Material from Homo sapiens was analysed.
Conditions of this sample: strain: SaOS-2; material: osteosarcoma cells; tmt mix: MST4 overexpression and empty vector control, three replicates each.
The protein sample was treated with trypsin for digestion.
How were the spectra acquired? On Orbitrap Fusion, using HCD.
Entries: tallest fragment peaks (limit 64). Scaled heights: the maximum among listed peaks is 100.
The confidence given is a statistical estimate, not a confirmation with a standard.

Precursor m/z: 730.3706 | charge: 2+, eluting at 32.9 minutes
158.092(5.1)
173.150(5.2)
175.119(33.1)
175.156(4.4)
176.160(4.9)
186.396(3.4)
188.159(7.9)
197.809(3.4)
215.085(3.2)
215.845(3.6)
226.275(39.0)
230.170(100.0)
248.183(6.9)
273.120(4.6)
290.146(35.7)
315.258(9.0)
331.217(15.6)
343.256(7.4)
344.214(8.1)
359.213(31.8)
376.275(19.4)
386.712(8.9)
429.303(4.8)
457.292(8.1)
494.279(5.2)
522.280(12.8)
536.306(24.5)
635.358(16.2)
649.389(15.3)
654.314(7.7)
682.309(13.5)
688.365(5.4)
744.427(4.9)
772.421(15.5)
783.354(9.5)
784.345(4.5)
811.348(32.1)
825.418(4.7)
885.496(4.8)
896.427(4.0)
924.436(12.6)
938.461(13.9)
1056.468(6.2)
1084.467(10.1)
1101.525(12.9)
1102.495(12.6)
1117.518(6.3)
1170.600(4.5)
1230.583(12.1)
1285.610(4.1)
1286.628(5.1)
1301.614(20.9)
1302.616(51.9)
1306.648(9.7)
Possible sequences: {"[TMT6plex]-EYC[Carbamidomethyl]ELC[Carbamidomethyl]K[TMT6plex]": 0.99}
Modifications: a TMT 6/10/11-plex tag on the N-terminus, carbamidomethylation on C3, carbamidomethylation on C6 and a TMT 6/10/11-plex tag on K7
Formula: C57[13C]8H104N12[15N]2O19S2
Mass error: +0.9 ppm
Explained intensity: 47%
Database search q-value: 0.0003
Species: Homo sapiens
Precursor neutral mass: 1458.727 Da
Residues the ladder does not order: none
Fragment matches:
ion	m/z
intact tag	230.17
a1	331.22
b1	359.21
y1	376.28
a2	494.28
b2	522.28
y2	536.31
y3	649.39
a3	654.31
b3	682.31
a4	783.35
b4	811.35
b5	924.44
y5	938.46
a6	1056.47
b6	1084.47
y6	1101.53